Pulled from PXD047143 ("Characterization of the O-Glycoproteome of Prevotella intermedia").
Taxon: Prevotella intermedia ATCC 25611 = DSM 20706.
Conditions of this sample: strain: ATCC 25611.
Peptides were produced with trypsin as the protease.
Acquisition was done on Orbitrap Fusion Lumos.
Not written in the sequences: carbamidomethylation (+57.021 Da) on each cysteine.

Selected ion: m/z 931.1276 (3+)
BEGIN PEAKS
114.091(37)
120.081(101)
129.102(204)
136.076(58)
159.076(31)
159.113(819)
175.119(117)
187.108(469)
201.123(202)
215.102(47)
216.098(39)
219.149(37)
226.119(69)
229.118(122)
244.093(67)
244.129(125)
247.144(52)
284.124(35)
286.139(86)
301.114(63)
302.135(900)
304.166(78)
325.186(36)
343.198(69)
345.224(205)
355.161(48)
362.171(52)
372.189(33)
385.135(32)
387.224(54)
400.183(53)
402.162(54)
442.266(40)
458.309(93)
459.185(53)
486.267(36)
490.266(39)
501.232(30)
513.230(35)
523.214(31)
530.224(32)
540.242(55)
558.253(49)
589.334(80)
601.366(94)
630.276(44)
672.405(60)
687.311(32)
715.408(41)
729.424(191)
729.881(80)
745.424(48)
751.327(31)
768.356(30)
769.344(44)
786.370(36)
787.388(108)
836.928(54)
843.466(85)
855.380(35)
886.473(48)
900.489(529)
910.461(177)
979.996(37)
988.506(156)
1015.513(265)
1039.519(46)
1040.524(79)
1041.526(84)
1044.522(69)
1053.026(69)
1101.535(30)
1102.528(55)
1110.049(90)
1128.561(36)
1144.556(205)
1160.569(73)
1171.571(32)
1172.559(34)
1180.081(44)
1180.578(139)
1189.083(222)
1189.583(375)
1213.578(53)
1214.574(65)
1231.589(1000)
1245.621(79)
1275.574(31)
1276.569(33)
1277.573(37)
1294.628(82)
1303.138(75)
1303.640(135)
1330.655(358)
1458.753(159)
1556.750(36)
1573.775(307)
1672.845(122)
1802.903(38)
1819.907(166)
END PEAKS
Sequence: SVDLGTNEGVFVDKVSEDGNGAE[Methyl]IGLR (prob. 90%)
PTMs: methylation on E23
Precursor error: -2.2 ppm
Intensity explained: 84%
Bonds covered: 23 of 26
Observed mass: 2790.361 Da
Identified fragments: 175.119 [y1 +R], 345.224 [y3 +GL], 458.309 [y4 +I], 601.366 [y5 +E[Methyl]], 672.405 [y6 +A], 729.424 [y7 +G], 843.466 [y8 +N], 900.489 [y9 +G], 1015.513 [y10 +D], 1144.556 [y11 +E], 1231.589 [y12 +S], 1330.655 [y13 +V], 1458.753 [y14 +K], 729.881 [y14++], 1573.775 [y15 +D], 787.388 [y15++], 1672.845 [y16 +V], 836.928 [y16++], 1819.907 [y17 +F], 910.461 [y17++], 988.506 [y19++ +GV], 1053.026 [y20++ +E], 1110.049 [y21++ +N], 1160.569 [y22++ +T], 1189.083 [y23++ +G], 1245.621 [y24++ +L], 1303.138 [y25++ +D], 187.108 [b2 +SV], 302.135 [b3 +D], 1213.578 [y12-H2O], 1556.750 [y15-NH3], 1802.903 [y17-NH3], 979.996 [y19-NH3++], 1044.522 [y20-NH3++], 1180.081 [y23-H2O++], 1180.578 [y23-NH3++], 1294.628 [y25-NH3++], 284.124 [b3-H2O], 855.380 [b9-H2O], 159.113 [a2], 159.076 [internal-GT], 201.123 [internal-DL-CO], 215.102 [internal-VD], 216.098 [internal-TN], 219.149 [internal-VF-CO], 229.118 [internal-DL], 244.093 [internal-NE], 244.129 [internal-DK], 247.144 [internal-VF], 286.139 [internal-DLG], 301.114 [internal-NEG], 304.166 [internal-GVF], 343.198 [internal-VDK], 362.171 [internal-FVD], 400.183 [internal-NEGV], 402.162 [internal-GTNE], 442.266 [internal-VDKV], 490.266 [internal-FVDK], 120.081 [imm F], 1189.583 [y23++ 13C], 1214.574 [y12-H2O 13C], 1303.640 [y25++ 13C]